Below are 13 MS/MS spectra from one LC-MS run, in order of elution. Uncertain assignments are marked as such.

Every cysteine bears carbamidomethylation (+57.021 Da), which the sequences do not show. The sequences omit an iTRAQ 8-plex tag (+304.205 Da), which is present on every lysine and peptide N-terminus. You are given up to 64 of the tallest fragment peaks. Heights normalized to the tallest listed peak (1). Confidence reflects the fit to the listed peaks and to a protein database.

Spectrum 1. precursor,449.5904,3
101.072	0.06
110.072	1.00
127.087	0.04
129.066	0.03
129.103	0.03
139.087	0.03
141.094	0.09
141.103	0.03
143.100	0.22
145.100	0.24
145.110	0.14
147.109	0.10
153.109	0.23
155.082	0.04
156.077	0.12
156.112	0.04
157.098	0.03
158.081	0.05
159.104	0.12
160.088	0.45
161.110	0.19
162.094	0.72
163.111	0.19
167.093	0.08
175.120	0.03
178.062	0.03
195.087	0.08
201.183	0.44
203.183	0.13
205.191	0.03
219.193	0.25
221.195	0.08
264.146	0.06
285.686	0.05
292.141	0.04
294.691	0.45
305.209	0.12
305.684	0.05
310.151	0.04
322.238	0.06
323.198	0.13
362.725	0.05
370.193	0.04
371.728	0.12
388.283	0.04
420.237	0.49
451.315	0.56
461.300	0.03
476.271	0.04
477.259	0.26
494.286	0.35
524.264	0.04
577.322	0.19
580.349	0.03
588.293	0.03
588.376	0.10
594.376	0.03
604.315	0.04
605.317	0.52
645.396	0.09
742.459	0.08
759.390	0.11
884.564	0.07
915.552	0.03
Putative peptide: DGQPGHK 99%
Formula: C44[13C]14H95N17[15N]2O17 | Bond coverage: 6 of 6 | Species: Homo sapiens | Order taken from the database: none
Assigned peaks: 110.072: imm. H, 451.315: y1, 605.317: b3, 420.237: b1, 294.691: y2++, 477.259: b2, 577.322: a3, 323.198: y3++, 371.728: y4++, 305.209: intact tag, 759.390: b5, 588.376: y2, 645.396: y3, 167.093: int GH-CO, 195.087: int GH, 101.072: imm. Q, 155.082: int PG, 127.087: int PG-CO, 292.141: int PGH, 588.293: b3-NH3

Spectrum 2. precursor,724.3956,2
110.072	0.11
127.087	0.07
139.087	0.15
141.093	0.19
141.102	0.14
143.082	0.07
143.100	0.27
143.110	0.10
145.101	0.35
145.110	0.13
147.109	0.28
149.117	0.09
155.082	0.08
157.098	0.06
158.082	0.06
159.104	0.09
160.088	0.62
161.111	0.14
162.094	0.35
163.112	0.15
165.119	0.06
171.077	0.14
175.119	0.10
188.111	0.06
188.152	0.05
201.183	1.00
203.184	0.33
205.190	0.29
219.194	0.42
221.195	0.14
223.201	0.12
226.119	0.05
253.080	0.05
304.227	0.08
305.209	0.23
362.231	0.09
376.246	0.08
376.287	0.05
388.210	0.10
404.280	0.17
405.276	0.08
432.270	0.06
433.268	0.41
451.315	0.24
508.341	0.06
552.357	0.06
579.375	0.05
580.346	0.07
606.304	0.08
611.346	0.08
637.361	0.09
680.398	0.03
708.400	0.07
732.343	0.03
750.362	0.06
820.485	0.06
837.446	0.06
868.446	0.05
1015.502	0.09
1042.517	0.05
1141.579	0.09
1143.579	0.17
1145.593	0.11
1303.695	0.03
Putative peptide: QFGAECK 90%
Formula: C49[13C]14H102N16[15N]2O18S | Bond coverage: 6 of 6 | Species: Homo sapiens | Order taken from the database: none
Assigned peaks: 433.268: b1, 451.315: y1, 305.209: intact tag, 1015.502: y6, 637.361: b3, 611.346: y2, 405.276: a1, 708.400: b4, 580.346: b2, 837.446: b5, 868.446: y5, 680.398: a4

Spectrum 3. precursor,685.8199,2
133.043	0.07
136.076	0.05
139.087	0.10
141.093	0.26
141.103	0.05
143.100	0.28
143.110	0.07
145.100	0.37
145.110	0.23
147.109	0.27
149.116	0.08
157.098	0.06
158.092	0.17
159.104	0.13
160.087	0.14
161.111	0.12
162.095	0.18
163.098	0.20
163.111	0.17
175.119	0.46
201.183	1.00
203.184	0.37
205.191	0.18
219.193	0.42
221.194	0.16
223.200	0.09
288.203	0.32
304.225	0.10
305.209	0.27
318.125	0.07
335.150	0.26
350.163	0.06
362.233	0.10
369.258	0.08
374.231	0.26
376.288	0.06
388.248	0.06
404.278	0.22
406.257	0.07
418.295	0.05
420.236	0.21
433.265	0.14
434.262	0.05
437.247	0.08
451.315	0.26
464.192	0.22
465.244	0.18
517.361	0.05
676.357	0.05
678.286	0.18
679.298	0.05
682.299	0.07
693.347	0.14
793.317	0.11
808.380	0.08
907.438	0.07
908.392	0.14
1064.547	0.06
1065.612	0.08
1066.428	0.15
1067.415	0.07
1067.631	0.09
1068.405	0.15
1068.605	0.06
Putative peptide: CIDVDECR 50%; or CLDVDECR 50%
Leucine and isoleucine cannot be told apart here.
Assigned peaks (first sequence): 175.119: y1, 335.150: y2, 464.192: y3, 678.286: y5, 465.244: b1, 158.092: y1-NH3, 693.347: b3, 793.317: y6, 437.247: a1, 133.043: imm. C(cam), 907.438: b5, 318.125: y2-NH3

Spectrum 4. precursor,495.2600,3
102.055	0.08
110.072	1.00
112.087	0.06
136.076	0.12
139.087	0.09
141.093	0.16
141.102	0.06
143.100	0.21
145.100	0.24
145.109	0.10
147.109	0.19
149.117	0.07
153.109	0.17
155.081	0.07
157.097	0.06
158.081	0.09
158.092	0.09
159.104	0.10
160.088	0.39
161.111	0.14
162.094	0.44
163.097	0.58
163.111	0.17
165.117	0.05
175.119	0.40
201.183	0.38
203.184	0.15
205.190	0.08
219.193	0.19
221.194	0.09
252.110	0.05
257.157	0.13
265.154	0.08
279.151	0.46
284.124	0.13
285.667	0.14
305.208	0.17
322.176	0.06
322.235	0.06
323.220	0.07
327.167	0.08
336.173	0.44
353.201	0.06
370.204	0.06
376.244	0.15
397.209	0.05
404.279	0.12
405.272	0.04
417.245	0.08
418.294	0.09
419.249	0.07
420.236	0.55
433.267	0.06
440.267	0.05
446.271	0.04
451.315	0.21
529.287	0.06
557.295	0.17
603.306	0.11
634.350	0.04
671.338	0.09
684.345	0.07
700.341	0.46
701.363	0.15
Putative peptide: DHNIPGELER 90%
Formula: C56[13C]7H102N19[15N]O21 | Bond coverage: 6 of 9 | Species: Homo sapiens | Order taken from the database: I4-P5, G6-E7, L8-E9
Assigned peaks: 110.072: imm. H, 420.236: b1, 279.151: b2++, 336.173: b3++, 175.119: y1, 305.208: intact tag, 557.295: b2, 284.124: int PGE, 603.306: y5, 671.338: b3, 158.092: y1-NH3, 102.055: imm. E, 327.167: b3-H2O++, 417.245: y3, 112.087: imm. R-NH3, 397.209: int IPGE

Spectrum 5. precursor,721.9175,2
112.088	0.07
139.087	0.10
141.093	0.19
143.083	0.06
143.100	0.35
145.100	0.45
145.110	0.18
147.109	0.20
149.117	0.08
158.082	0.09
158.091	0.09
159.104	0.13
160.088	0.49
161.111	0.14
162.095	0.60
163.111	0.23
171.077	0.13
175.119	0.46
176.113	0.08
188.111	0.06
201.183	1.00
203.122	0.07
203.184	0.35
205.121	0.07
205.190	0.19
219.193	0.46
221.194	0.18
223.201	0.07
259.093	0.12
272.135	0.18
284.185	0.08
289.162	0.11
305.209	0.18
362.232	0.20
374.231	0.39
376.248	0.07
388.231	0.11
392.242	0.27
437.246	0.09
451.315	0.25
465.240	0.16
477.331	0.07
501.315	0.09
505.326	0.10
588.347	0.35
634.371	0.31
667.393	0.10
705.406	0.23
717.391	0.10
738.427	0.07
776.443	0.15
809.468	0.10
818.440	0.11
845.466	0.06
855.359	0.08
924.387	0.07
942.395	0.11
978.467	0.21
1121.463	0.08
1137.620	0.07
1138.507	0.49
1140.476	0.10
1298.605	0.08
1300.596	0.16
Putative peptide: SLEAASEK 90%
Formula: C48[13C]14H107N15[15N]2O21 | Bond coverage: 6 of 7 | Species: Homo sapiens | Order taken from the database: S6-E7
Assigned peaks: 634.371: b3, 392.242: b1, 451.315: y1, 705.406: b4, 305.209: intact tag, 776.443: b5, 667.393: y3, 505.326: b2, 809.468: y5, 738.427: y4, 477.331: a2, 845.466: b6-H2O
Likely interfering peptide: CCTESLVNR [z=2] - 175.119: y1, 289.162: y2, 388.231: y3, 501.315: y4, 588.347: y5, 717.391: y6, 855.359: b4, 942.395: b5, 978.467: y8

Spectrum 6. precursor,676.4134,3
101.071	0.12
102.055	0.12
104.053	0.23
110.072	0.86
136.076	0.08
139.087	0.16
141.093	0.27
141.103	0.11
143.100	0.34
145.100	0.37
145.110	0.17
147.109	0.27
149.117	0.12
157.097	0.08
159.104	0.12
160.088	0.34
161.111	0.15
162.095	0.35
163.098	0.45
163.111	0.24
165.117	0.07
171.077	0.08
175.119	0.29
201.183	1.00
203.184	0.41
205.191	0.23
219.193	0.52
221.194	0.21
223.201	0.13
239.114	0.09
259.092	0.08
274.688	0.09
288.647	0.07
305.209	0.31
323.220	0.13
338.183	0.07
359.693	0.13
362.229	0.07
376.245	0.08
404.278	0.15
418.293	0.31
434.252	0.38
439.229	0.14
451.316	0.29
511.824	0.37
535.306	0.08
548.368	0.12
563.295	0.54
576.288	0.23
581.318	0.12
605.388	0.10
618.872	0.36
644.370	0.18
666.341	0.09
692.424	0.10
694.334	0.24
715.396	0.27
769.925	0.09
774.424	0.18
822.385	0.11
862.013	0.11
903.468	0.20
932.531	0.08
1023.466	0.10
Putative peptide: LKGDVDVSGPK 90%
Formula: C69[13C]21H155N22[15N]3O26 | Bond coverage: 7 of 10 | Species: Homo sapiens | Order taken from the database: K2-D4, V5-D6
Assigned peaks: 511.824: b4++, 618.872: b6++, 418.293: b1, 305.209: intact tag, 451.316: y1, 548.368: y2, 692.424: y4, 605.388: y3, 274.688: y2++

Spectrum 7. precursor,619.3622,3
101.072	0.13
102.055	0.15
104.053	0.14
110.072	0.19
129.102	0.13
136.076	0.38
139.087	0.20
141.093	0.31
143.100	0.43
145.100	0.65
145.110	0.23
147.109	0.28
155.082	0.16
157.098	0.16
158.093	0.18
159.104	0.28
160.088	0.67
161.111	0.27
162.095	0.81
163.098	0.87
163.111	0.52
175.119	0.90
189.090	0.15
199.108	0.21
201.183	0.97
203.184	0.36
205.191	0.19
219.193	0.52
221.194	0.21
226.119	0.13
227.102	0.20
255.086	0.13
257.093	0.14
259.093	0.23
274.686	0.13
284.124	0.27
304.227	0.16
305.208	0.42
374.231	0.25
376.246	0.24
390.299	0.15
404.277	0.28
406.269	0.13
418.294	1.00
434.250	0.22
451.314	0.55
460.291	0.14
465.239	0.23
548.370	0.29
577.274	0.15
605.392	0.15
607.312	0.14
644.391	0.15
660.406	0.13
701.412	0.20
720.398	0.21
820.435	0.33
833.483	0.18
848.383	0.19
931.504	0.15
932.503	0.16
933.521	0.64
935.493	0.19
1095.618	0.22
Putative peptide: LPEGPVPEGAGPK 90%
Formula: C70[13C]14H138N20[15N]2O24 | Bond coverage: 6 of 12 | Species: Homo sapiens | Order taken from the database: P2-E3, P5-A10
Assigned peaks: 418.294: b1, 451.314: y1, 548.370: y2, 701.412: b4, 390.299: a1, 644.391: b3, 102.055: imm. E, 605.392: y3, 274.686: y2++

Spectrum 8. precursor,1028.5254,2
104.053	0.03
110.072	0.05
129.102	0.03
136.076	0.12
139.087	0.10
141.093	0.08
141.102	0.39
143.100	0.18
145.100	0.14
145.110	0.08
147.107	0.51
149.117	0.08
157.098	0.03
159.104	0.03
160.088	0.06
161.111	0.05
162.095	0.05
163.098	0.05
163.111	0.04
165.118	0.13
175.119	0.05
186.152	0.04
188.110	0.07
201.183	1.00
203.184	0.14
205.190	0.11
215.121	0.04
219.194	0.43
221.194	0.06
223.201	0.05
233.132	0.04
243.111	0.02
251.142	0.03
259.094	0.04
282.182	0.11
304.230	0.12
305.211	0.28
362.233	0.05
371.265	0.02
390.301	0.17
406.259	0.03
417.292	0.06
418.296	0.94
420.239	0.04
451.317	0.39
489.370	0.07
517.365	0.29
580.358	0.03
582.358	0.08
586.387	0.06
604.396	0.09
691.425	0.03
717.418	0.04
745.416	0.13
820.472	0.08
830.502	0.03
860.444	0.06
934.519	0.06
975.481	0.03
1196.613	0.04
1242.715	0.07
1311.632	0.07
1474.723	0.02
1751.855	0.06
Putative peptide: LVSSENFDDYMK 99%
Formula: C77[13C]14H142N20[15N]2O29S | Bond coverage: 11 of 11 | Order taken from the database: none
Assigned peaks: 418.296: b1, 451.317: y1, 517.365: b2, 305.211: intact tag, 390.301: a1, 745.416: y3, 136.076: imm. Y, 604.396: b3, 582.358: y2, 820.472: b5, 1311.632: b9, 489.370: a2, 860.444: y4, 934.519: b6, 586.387: b3-H2O, 1196.613: b8, 691.425: b4, 104.053: imm. M, 975.481: y5, 1474.723: b10

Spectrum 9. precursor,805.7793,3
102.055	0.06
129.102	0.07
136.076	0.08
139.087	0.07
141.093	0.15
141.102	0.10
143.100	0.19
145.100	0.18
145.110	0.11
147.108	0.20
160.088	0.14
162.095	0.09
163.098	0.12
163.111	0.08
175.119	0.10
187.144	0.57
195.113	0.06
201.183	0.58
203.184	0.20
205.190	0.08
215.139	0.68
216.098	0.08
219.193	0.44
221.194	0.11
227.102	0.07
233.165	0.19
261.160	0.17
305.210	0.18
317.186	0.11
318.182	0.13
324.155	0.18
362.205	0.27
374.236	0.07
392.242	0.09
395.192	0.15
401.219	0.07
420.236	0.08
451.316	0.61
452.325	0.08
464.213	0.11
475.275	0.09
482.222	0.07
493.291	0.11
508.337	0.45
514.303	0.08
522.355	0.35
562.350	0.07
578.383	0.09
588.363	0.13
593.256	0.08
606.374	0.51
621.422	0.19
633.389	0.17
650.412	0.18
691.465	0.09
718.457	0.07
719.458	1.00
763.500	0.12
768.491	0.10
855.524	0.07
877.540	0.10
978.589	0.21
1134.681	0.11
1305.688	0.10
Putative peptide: STLLPPEASEGSSSFLGK 99%
Formula: C93[13C]14H175N25[15N]2O35 | Bond coverage: 9 of 17 | Species: Homo sapiens | Order taken from the database: P5-S13
Assigned peaks: 719.458: b4, 451.316: y1, 606.374: b3, 508.337: y2, 621.422: y3, 305.210: intact tag, 324.155: int PPE, 395.192: int PPEA, 318.182: int FLG, 588.363: b3-H2O, 493.291: b2, 768.491: y4, 691.465: a4, 392.242: b1, 578.383: a3, 475.275: b2-H2O, 855.524: y5, 482.222: int PPEAS, 102.055: imm. E

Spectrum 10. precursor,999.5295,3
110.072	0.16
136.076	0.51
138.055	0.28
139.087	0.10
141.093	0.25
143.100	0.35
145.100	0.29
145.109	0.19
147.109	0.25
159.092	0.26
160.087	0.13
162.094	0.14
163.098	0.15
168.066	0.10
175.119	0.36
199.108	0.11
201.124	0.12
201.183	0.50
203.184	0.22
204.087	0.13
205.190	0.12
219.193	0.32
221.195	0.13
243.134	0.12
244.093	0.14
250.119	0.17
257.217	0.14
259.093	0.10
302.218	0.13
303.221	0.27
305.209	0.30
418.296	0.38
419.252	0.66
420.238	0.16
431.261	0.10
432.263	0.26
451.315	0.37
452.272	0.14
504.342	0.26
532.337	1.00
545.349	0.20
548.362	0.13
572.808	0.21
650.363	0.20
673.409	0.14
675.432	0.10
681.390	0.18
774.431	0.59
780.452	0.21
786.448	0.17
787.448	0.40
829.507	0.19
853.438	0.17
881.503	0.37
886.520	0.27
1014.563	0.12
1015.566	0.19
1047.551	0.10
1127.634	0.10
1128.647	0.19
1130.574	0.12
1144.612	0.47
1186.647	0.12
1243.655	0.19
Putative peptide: FTQVTPTSLSAQWTPPNVQLTGYR 90%
Formula: C129[13C]7H210N35[15N]O40 | Bond coverage: 7 of 23 | Species: Homo sapiens | Order taken from the database: T2-Q3, P6-T14, P16-Y23
Assigned peaks: 136.076: imm. Y, 1144.612: y10, 881.503: b5, 175.119: y1, 159.092: imm. W, 572.808: y10++, 780.452: b4, 681.390: b3, 452.272: b1, 1047.551: y9

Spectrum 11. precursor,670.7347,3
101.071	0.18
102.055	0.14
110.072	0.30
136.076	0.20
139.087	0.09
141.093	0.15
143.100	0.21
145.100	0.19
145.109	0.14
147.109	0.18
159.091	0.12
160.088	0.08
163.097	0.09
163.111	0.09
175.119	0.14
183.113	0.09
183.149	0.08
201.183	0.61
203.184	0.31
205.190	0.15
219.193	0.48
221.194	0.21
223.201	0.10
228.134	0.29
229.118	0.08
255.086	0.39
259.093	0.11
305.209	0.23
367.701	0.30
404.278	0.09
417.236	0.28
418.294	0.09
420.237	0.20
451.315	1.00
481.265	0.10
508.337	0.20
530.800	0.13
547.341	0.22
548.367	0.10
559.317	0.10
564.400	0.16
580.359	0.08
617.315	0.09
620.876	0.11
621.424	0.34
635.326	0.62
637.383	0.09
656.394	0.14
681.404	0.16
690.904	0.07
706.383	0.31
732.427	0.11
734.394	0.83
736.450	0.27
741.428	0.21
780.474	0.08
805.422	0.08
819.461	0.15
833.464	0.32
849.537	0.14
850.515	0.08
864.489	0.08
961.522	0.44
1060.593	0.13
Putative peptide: SWQILQGLVTEK 99%
Formula: C78[13C]14H152N22[15N]2O25 | Bond coverage: 7 of 11 | Species: Homo sapiens | Order taken from the database: S1-Q3, L5-Q6, G7-L8
Assigned peaks: 451.315: y1, 706.383: b3, 305.209: intact tag, 101.071: imm. Q, 681.404: y3, 819.461: b4, 102.055: imm. E, 1060.593: b6, 159.091: imm. W, 580.359: y2, 780.474: y4

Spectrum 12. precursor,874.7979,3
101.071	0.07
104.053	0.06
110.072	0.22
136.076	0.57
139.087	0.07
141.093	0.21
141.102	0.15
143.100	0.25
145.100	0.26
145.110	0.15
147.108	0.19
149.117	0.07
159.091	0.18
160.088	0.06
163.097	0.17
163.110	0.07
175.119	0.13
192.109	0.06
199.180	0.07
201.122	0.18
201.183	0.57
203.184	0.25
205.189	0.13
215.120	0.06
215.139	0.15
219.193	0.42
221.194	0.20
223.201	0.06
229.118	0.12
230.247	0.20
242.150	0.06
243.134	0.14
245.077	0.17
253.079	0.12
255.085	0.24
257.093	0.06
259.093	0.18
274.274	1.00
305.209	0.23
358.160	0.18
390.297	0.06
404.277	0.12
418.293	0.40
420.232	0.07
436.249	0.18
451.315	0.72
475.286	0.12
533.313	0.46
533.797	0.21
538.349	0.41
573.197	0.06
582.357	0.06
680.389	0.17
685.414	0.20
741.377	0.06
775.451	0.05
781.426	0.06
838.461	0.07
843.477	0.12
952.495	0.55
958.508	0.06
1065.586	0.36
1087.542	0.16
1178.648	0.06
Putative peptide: LDFTGNLIEDIEDGTFSK 99%
Formula: C103[13C]14H184N26[15N]2O39 | Bond coverage: 14 of 17 | Species: Homo sapiens | Order taken from the database: E9-I11, G14-T15
Assigned peaks: 451.315: y1, 952.495: b6, 533.313: b2, 538.349: y2, 418.293: b1, 1065.586: b7, 305.209: intact tag, 685.414: y3, 358.160: int IED, 680.389: b3, 1087.542: y7, 843.477: y5, 838.461: b5, 781.426: b4, 390.297: a1, 958.508: y6, 1178.648: b8

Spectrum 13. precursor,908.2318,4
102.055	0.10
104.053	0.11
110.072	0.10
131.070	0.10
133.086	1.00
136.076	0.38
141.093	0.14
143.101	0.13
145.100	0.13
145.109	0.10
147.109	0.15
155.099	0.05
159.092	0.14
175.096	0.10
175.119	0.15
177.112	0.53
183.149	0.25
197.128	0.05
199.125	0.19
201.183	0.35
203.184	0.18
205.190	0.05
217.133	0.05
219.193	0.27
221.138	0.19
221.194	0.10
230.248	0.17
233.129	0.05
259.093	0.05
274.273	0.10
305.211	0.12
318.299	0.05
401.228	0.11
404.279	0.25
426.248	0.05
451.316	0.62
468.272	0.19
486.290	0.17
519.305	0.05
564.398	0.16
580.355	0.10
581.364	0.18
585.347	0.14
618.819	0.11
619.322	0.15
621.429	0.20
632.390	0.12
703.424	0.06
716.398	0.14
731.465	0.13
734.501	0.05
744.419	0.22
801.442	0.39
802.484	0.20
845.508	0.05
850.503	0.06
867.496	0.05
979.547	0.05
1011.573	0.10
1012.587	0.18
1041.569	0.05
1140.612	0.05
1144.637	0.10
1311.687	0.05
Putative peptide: YIYGPIESTIYPISGSSLDWAYDLGIK 90%
Formula: C157[13C]14H257N35[15N]2O49 | Bond coverage: 11 of 26 | Species: Homo sapiens | Order taken from the database: P5-I6, S8-A21, Y22-D23
Assigned peaks: 451.316: y1, 801.442: b4, 136.076: imm. Y, 744.419: b3, 621.429: y3, 468.272: b1, 581.364: b2, 1012.587: y6, 564.398: y2, 159.092: imm. W, 305.211: intact tag, 1011.573: b6, 102.055: imm. E, 734.501: y4, 1140.612: b7

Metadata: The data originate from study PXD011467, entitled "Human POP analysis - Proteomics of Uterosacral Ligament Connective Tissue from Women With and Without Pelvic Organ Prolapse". The sample under study is from Homo sapiens. Experimental condition: material: uterosacral ligament connective tissue. Digestion enzyme: trypsin. Mass spectrometer used: Q Exactive.